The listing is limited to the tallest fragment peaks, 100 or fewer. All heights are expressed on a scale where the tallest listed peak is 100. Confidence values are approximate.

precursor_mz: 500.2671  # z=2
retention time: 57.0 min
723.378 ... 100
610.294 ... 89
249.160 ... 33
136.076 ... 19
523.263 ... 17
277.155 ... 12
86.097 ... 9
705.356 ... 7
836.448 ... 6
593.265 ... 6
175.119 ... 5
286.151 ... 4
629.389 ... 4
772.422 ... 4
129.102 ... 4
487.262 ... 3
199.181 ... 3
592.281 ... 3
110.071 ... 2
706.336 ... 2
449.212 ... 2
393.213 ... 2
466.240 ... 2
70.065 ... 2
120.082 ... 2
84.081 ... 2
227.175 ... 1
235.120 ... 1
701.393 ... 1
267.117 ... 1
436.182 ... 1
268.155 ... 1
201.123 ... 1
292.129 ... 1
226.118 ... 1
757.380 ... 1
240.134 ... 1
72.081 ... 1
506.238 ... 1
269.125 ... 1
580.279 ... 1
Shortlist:
1) YLISGYQR (confidence 0.99)
Precursor mass error: +1.1 ppm; Share of listed intensity explained: 85%; Protein: Pregnancy zone protein (Pzp, Q61838); Residues: 1019-1026; Species: Mus musculus; Measured neutral mass: 998.520 Da
Peaks accounted for: imm. L/I = 86.097, imm. Y = 136.076, y1 = 175.119, internal LI-CO = 199.181, internal IS = 201.123, internal LI = 227.175, a2 = 249.160, b2 = 277.155, y2-NH3 = 286.151, internal YQ = 292.129, internal SGYQ = 436.182, y3-NH3 = 449.212, y3 = 466.240, y4-NH3 = 506.238, y4 = 523.263, y5-H2O = 592.281, y5-NH3 = 593.265, y5 = 610.294, y6 = 723.378

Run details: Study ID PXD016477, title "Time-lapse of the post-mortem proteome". Species sampled: Mus musculus. Dentaries cleaned, crushed, HCl-demineralised; pellet resuspended in ammonium bicarbonate/DTT/urea, trypsin digested; nano-LC C18 120 min gradient on Q Exactive, DDA top-10, label-free spectral counting. Sample conditions: strain: CBB6F1; material: mandible (dentary); genotype: wild type; treatment: post-mortem at 21 °C; time: 24 h post-mortem. Peptides were generated by digestion with trypsin. The instrument used was Q Exactive.